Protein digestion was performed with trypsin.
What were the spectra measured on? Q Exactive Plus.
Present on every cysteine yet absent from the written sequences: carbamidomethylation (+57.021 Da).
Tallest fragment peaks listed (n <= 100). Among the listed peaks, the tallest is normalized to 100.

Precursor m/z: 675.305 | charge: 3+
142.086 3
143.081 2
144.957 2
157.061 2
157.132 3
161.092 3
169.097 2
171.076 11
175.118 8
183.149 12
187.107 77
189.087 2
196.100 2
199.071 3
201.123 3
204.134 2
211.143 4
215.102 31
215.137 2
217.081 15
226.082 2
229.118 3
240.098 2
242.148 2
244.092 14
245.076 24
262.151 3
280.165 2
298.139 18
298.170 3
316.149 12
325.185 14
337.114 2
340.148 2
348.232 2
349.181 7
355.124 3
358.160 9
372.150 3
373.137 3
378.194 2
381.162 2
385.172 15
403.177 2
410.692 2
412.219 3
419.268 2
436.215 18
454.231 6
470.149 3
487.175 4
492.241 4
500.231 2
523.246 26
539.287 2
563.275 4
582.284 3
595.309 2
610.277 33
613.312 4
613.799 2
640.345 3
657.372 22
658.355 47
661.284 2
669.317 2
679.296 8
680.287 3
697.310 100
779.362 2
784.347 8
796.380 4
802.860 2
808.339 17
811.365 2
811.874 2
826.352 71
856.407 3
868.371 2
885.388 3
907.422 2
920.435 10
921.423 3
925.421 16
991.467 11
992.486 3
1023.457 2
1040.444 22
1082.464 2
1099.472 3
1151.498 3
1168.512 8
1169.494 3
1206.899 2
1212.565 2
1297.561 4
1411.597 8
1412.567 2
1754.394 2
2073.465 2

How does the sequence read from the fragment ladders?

Converting the precursor at m/z 675.305 (3+) to neutral mass gives 2022.893 Da.

y ions read from the C-terminal end; the starting point is water plus a proton (19.018):
y1 175.118: +156.100 = R
y2 262.151: +87.033 = S
y3 349.181: +87.030 = S
y4 436.215: +87.034 = S
y5 523.246: +87.031 = S
y6 610.277: +87.031 = S
y7 697.310: +87.033 = S
y8 826.352: +129.042 = E
y9 925.421: +99.069 = V
y10 1040.444: +115.023 = D
y11 1168.512: +128.068 = Q
y12 1297.561: +129.049 = E
y13 1411.597: +114.036 = N
The last y ion falls 612.30 short of MH+, which corresponds to an unread stretch

b ladder, read from the N-terminal end, beginning with a proton (1.007):
b2 215.102: +214.095 = a gap that fits D + V (order open)
b3 316.149: +101.047 = T
b4 403.177: +87.028 = S
b5 500.231: +97.054 = P
b6 613.312: +113.081 = L/I
b8 856.407: +243.095 = a gap that fits D + Q, or E + N, or G + W (order open)

That gives <gap 214.095>TSPLNEQDVESSSSSSR; these steps do not settle the rest. Each L may be isoleucine.

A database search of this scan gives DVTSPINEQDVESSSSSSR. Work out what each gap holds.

The gap of 214.095 is DV, calculated 214.095.
The whole peptide comes to 2022.898 Da, against 2022.893 measured.

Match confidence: very strong
Identified fragments: 175.118 [y1] | 262.151 [y2] | 349.181 [y3] | 436.215 [y4] | 523.246 [y5] | 610.277 [y6] | 697.310 [y7] | 826.352 [y8] | 925.421 [y9] | 1040.444 [y10] | 1168.512 [y11] | 1297.561 [y12] | 1411.597 [y13] | 811.365 [y15^2] | 215.102 [b2] | 316.149 [b3] | 403.177 [b4] | 500.231 [b5] | 613.312 [b6] | 856.407 [b8] | 679.296 [y7-H2O] | 680.287 [y7-NH3] | 340.148 [y7-H2O^2] | 808.339 [y8-H2O] | 802.860 [y15-NH3^2] | 298.139 [b3-H2O] | 385.172 [b4-H2O] | 595.309 [b6-H2O] | 1082.464 [b10-NH3] | 187.107 [a2] | 161.092 [TS-CO internal] | 171.076 [TS-H2O internal] | 183.149 [PI-CO internal] | 189.087 [TS internal] | 199.071 [ES-H2O internal] | 201.123 [VT internal] | 211.143 [PI internal] | 217.081 [ES internal] | 226.082 [NE-H2O internal] | 229.118 [VE internal] | 244.092 [NE internal] | 325.185 [PIN internal] | 355.124 [EQD-H2O internal] | 372.150 [NEQ internal] | 373.137 [EQD internal] | 412.219 [SPIN internal] | 454.231 [PINE internal] | 487.175 [NEQD internal] | 582.284 [PINEQ internal] | 811.874 [y15^2 iso1]